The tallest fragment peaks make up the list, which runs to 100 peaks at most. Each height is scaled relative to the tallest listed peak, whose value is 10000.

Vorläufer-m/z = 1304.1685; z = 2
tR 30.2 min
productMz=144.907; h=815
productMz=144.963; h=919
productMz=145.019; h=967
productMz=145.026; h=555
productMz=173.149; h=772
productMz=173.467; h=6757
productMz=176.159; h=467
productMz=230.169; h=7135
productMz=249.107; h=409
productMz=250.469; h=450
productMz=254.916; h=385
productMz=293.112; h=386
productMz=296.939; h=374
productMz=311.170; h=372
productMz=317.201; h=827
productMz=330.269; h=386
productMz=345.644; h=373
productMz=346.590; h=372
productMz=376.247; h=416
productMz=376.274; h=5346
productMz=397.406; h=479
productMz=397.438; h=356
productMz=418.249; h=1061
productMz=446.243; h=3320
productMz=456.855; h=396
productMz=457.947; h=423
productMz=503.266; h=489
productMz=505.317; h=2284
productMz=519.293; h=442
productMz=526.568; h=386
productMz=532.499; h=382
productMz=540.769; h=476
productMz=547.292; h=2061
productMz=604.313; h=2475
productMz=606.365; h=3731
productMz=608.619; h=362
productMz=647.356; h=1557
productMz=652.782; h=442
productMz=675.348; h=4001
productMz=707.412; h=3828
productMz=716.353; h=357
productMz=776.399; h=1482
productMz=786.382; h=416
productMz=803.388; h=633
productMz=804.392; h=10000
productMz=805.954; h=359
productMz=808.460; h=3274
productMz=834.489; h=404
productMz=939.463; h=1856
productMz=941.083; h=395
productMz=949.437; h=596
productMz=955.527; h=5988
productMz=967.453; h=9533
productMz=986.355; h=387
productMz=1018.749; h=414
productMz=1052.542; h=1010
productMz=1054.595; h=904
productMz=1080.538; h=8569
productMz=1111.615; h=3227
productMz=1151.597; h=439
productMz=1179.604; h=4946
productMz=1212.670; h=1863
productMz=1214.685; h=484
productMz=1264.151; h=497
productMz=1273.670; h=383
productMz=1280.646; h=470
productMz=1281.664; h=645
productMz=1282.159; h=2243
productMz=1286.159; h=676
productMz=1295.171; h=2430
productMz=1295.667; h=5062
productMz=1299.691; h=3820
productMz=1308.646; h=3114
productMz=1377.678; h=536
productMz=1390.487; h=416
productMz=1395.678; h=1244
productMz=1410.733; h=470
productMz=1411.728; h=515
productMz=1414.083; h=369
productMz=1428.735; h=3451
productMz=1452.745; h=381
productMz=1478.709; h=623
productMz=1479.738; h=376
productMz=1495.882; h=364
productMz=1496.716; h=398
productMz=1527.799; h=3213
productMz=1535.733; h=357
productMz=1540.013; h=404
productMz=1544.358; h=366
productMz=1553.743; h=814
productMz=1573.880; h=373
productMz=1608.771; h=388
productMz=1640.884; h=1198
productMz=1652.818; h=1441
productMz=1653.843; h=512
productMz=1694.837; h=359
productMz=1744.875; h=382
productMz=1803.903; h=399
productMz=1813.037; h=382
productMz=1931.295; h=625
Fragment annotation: 376.274 y1+ +K(+229.16), 505.317 y2+ +E, 606.365 y3+ +T, 707.412 y4+ +T, 808.460 y5+ +T, 955.527 y6+ +F, 1054.595 y7+ +V, 1111.615 y8+ +G, 1212.670 y9+ +T, 1299.691 y10+ +S, 1428.735 y11+ +E, 1527.799 y12+ +V, 1640.884 y13+ +I, 317.201 b1+ +(+229.16)-S, 446.243 b2+ +E, 547.292 b3+ +T, 604.313 b4+ +G, 675.348 b5+ +A, 804.392 b6+ +E, 967.453 b7+ +Y, 1080.538 b8+ +I, 1179.604 b9+ +V, 1308.646 b10+ +E, 1395.678 b11+ +S, 1496.716 b12+ +T, 1553.743 b13+ +G, 1652.818 b14+ +V, 1410.733 y11-H2O+, 786.382 b6-H2O+, 949.437 b7-H2O+, 1377.678 b11-H2O+, 1478.709 b12-H2O+, 1535.733 b13-H2O+, 418.249 a2+, 519.293 a3+, 647.356 a5+, 776.399 a6+, 939.463 a7+, 1052.542 a8+, 1280.646 a10+, 1295.171 precursor-H2O++, 1295.667 precursor-NH3++, 293.112 int. EY, 230.169 intact tag, 1411.728 y11-H2O+ iso1
Top hit: (+229.16)-SETGAEYIVESTGVFTTTEK(+229.16)
Est. probability: 0.99
PTMs: a TMT 6/10/11-plex tag on the N-terminus and a TMT 6/10/11-plex tag on K20
Formula: C109[13C]8H185N23[15N]2O41
Error: -5.5 ppm
Intensity explained: 78%
Backbone bonds with an ion: 19 of 19
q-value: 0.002
Protein match: Glyceraldehyde-3-phosphate dehydrogenase (CTHT_0004880, G0RXZ8)
Taxon: Chaetomium thermophilum
Observed mass: 2606.322 Da
Termini: one end was not made by the enzyme

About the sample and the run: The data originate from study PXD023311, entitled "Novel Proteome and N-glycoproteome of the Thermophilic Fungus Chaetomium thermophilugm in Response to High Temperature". The sample material stems from Thermochaetoides thermophila. Sample details: strain: CGMCC 3.17990; material: mycelium; medium: CCM medium; time: 3 days growth; temperature: 30, 50 and 55 °C mixed in one TMT set; fraction: 11. Proteins were digested with trypsin. Acquisition: HCD on Q Exactive Plus.